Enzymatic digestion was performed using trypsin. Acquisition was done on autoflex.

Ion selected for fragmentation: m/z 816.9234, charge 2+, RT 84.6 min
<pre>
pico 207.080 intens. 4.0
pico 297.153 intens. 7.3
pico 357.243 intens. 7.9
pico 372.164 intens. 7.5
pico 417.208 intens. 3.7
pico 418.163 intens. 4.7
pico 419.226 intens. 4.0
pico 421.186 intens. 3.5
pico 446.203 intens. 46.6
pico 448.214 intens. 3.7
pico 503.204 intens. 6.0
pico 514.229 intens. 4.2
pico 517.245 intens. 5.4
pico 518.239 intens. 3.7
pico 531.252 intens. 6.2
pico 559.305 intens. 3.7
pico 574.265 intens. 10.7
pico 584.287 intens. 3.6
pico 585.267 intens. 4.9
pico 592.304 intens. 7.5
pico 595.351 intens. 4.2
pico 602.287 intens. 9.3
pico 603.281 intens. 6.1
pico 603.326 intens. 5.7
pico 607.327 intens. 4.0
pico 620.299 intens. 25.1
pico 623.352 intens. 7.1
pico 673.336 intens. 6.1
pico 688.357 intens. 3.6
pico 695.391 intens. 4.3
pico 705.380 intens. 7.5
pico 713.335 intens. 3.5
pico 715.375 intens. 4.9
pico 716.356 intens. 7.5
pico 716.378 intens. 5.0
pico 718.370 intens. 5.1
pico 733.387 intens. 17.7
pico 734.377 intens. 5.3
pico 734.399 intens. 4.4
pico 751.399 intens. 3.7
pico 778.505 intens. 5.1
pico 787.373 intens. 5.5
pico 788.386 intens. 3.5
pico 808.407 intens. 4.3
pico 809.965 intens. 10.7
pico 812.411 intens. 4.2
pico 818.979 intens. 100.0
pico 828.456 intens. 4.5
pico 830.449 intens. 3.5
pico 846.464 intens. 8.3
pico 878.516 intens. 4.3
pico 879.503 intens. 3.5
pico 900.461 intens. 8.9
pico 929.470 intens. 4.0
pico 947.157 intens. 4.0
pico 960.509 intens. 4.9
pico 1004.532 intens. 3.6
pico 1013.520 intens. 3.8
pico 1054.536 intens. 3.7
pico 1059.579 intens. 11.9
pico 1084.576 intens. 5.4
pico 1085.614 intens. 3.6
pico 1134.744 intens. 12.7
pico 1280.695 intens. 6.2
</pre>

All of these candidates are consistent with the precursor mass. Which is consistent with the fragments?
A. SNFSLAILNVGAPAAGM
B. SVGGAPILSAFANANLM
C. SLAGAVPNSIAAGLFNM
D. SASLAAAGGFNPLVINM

A, namely SNFSLAILNVGAPAAGM.

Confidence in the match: high
Peaks accounted for:
m/z 207.080: y2
m/z 297.153: internal-GAPA
m/z 419.226: internal-FSLA
m/z 446.203: y5
m/z 517.245: y6
m/z 531.252: b5-H2O
m/z 574.265: y7
m/z 592.304: a6
m/z 602.287: b6-H2O
m/z 603.281: b6-NH3
m/z 620.299: b6
m/z 673.336: y8
m/z 715.375: b7-H2O
m/z 716.356: b7-NH3
m/z 733.387: b7
m/z 787.373: y9
m/z 808.407: parent-NH3^2+
m/z 828.456: b8-H2O
m/z 846.464: b8
m/z 900.461: y10
m/z 960.509: b9
m/z 1059.579: b10
m/z 1084.576: y12